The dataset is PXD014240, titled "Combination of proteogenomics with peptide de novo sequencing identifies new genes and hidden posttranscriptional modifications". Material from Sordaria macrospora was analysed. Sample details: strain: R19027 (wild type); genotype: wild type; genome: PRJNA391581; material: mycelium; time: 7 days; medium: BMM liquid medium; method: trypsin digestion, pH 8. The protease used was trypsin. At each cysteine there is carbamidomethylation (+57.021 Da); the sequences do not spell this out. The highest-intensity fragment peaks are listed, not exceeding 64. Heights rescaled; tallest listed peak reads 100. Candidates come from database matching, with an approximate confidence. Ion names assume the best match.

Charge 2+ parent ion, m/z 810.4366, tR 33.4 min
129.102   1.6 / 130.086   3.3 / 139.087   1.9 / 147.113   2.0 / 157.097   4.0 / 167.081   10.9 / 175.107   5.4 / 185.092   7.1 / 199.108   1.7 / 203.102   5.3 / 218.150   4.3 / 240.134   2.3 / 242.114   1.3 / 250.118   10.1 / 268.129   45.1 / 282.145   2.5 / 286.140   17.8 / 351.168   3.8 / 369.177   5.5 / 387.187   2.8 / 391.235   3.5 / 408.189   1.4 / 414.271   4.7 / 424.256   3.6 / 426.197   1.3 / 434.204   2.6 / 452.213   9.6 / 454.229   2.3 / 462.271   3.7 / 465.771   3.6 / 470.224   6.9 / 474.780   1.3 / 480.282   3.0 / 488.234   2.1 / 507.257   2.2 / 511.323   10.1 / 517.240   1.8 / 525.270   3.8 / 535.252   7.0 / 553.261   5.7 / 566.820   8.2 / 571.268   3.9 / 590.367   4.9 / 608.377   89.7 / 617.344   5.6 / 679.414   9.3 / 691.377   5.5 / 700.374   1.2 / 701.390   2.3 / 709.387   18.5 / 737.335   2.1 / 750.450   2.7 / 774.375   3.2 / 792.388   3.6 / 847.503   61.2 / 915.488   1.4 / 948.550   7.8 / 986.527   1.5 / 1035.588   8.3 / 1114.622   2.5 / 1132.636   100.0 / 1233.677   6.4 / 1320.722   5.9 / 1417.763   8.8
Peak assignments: y1-H2O at 129.102; y1-NH3 at 130.086; y1 at 147.113; a2 at 175.107; b2-H2O at 185.092; TP internal at 199.108; b2 at 203.102; y2 at 218.150; PAA internal at 240.134; TPS-H2O internal at 268.129; b3-H2O at 282.145; TPS internal at 286.140; b4-H2O at 369.177; b4 at 387.187; PPPV internal at 391.235; y4 at 414.271; y9²⁺ at 424.256; PSTPA internal at 454.229; PPPVA internal at 462.271; y10-H2O²⁺ at 465.771; b5-H2O at 470.224; y10²⁺ at 474.780; b5 at 488.234; y5 at 511.323; PSTPAA internal at 525.270; y12²⁺ at 566.820; PSTPST internal at 571.268; y6 at 608.377; y13²⁺ at 617.344; y7 at 679.414; y15²⁺ at 709.387; y8 at 750.450; y9 at 847.503; y10 at 948.550; y11 at 1035.588; y12-H2O at 1114.622; y12 at 1132.636; y13 at 1233.677; y14 at 1320.722; y15 at 1417.763
Leading candidate: TTPSTPSTPAAPPPVAK
Conf.: 0.99
Could also be: none close
Bonds covered: 14 of 16
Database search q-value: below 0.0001
Precursor neutral mass: 1618.859 Da
Stretches of unproven order: P14-V15